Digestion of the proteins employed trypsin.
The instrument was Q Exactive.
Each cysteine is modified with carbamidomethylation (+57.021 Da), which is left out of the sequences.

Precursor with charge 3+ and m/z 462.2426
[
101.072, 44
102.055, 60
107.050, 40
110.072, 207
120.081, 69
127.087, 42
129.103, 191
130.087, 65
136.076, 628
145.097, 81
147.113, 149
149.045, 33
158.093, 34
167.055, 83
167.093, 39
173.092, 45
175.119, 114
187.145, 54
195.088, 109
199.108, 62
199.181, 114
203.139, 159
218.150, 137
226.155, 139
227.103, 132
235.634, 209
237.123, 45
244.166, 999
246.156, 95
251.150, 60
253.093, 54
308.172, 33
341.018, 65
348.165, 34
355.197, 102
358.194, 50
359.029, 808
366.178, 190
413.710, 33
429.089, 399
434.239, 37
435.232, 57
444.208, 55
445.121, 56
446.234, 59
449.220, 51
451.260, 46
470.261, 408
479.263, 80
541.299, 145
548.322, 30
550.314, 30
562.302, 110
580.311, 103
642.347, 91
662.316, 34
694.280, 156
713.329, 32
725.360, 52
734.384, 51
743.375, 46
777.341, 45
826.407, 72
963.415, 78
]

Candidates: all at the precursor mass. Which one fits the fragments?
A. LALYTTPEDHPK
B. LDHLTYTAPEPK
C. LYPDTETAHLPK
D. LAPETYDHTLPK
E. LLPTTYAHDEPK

The answer is B. Number of matched b and y ions: 2 for A, 10 for B, 2 for C, 2 for D and 2 for E.

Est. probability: 0.99
Annotated peaks: 147.113 y1 | 244.166 y2 | 470.261 y4 | 235.634 y4++ | 541.299 y5 | 642.347 y6 | 366.178 b3 | 479.263 b4 | 580.311 b5 | 743.375 b6 | 129.103 y1-H2O | 130.087 y1-NH3 | 226.155 y2-H2O | 355.197 y3-H2O | 348.165 b3-H2O | 562.302 b5-H2O | 725.360 b6-H2O | 826.407 b7-H2O | 413.710 b7-H2O++ | 145.097 int(TA-CO) | 173.092 int(TA) | 199.108 int(PE-CO) | 227.103 int(PE) | 251.150 int(HL) | 253.093 int(DH) | 102.055 imm(E) | 110.072 imm(H) | 136.076 imm(Y)